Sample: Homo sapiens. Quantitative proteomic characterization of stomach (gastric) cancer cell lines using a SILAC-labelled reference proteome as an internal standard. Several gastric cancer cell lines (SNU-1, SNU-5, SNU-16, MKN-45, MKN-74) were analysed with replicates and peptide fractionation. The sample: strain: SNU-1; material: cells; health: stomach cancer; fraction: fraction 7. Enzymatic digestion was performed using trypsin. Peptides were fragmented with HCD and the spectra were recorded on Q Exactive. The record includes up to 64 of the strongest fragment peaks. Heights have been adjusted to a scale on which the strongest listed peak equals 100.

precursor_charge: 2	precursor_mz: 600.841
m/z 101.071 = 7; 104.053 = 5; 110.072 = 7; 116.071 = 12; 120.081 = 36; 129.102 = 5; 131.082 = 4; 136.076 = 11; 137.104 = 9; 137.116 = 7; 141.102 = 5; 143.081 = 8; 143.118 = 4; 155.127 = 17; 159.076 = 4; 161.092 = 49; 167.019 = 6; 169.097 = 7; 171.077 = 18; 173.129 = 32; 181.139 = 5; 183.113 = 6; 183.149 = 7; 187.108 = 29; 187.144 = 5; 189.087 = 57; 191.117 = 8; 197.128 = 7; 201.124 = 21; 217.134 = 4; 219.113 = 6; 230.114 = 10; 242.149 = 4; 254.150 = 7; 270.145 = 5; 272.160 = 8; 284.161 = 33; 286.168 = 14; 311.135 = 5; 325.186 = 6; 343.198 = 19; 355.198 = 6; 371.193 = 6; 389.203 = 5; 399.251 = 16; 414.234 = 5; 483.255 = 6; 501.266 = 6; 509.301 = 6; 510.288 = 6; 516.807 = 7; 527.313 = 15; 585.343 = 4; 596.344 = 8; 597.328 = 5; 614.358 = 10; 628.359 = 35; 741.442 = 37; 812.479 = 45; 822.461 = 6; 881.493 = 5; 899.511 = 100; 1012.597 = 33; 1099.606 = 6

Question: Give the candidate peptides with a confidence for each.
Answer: TSLSALTQLMK[Label:13C(6)15N(2)]
Conf.: confident
Other contenders: n/a

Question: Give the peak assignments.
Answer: 155.127: y1, 286.168: y2, 399.251: y3, 527.313: y4, 628.359: y5, 741.442: y6, 812.479: y7, 899.511: y8, 1012.597: y9, 189.087: b2, 389.203: b4, 137.116: y1-H2O, 509.301: y4-H2O, 510.288: y4-NH3, 881.493: y8-H2O, 171.077: b2-H2O, 284.161: b3-H2O, 371.193: b4-H2O, 161.092: a2, 131.082: int SA-CO, 159.076: int SA, 173.129: int SL-CO, 183.113: int SL-H2O, 201.124: int SL, 230.114: int TQ, 242.149: int QL, 254.150: int LSA-H2O, 272.160: int LSA, 325.186: int LTQ-H2O, 343.198: int LTQ, 414.234: int ALTQ, 101.071: Q immonium, 104.053: M immonium

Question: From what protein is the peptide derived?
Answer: Syntaxin-binding protein 3 (STXBP3, O00186), residues 322 to 332.

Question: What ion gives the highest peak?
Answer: The annotation at m/z 899.511 is y8, which stands for the last 8 residues (SALTQLMK), charge 1+.

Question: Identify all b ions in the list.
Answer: b2 and b4.

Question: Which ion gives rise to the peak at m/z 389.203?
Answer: The peak at m/z 389.203 is b4: the first 4 residues (TSLS), charge 1+.